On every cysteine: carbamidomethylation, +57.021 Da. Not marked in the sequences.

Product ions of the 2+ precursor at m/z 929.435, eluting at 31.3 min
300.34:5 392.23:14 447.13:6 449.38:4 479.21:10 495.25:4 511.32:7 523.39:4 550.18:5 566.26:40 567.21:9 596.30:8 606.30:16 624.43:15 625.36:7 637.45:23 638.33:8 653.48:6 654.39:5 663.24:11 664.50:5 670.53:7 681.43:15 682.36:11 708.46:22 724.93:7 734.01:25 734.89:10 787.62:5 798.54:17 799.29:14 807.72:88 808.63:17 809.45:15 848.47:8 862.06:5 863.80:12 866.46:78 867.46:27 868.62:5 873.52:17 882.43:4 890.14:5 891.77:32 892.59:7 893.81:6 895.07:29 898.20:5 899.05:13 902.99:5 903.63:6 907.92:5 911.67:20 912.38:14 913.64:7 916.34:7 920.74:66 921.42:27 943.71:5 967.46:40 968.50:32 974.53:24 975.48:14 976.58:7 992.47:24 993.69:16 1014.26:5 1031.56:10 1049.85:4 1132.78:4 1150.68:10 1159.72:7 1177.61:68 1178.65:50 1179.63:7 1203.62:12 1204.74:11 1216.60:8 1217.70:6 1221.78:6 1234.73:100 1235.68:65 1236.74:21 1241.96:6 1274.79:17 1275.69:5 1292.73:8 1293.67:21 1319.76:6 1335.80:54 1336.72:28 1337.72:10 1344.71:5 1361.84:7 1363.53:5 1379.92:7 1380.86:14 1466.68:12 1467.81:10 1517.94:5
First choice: MIFMTGPLTGTAASCSGR
Conf.: 99%
Modifications: only the fixed ones; Elemental formula: C77H128N22O25S3; Calculated monoisotopic mass: 1856.8583 Da; Backbone bonds with an ion: 11 of 17; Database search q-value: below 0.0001
Identified fragments: 1234.73 = y13; 807.72 = y16 2+; 866.46 = y9; 1177.61 = y12; 920.74 = parent-H2O 2+; 1235.68 = y13 isotope; 1335.80 = y14; 1178.65 = y12 isotope; 967.46 = y10; 566.26 = y5; 891.77 = b8; 1336.72 = y14 isotope; 867.46 = y9 isotope; 734.01 = y15 2+; 992.47 = b9; 974.53 = b9-H2O; 637.45 = y6; 708.46 = y7; 1274.79 = b13-H2O; 873.52 = b8-H2O; 606.30 = b5-H2O; 624.43 = b5; 681.43 = b6; 392.23 = b3; 975.48 = b9-H2O isotope; 1466.68 = y15; 1203.62 = b12-H2O; 1204.74 = b12-H2O isotope; 663.24 = b6-H2O; 1031.56 = b10-H2O; 1150.68 = b11; 479.21 = y4; 1467.81 = y15 isotope; 567.21 = y5 isotope; 1216.60 = y13-H2O; 1292.73 = b13; 638.33 = y6 isotope; 848.47 = y9-H2O; 596.30 = a5; 1361.84 = b14-H2O; 892.59 = b8 isotope; 625.36 = b5 isotope; 1159.72 = y12-H2O; 1379.92 = b14; 653.48 = a6; 1221.78 = b12; 1275.69 = b13-H2O isotope; 495.25 = a4; 523.39 = b4; 1132.78 = b11-H2O

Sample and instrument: The origin of the sample is Eubacterium limosum. Sample conditions: strain: ATCC 8486; material: cells; medium: defined medium with 50 mM proline betaine; treatment: growth substrate proline betaine. Digestion protease: trypsin. The measurements were made on Orbitrap Fusion. Fragment tolerance: 0.5 m/z.